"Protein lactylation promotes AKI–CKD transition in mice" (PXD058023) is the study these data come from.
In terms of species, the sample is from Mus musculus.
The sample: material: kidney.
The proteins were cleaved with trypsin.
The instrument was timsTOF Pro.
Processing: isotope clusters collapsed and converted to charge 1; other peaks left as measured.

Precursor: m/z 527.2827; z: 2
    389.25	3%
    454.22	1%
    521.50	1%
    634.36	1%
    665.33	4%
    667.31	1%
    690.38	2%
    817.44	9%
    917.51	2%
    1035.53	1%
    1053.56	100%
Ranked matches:
1. YKAIASNSK(+72.02): 0.30
2. YK(+72.02)AIASNSK: 0.05
3. another sequence or form: 0.65
Marked peaks (top candidate):
    389.25	3% (unassigned)
    454.22	1% (unassigned)
    521.50	1% (unassigned)
    634.36	1% (b6)
    665.33	4% (unassigned)
    667.31	1% (unassigned)
    690.38	2% (unassigned)
    817.44	9% (unassigned)
    917.51	2% (unassigned)
    1035.53	1% (unassigned)
    1053.56	100% (p)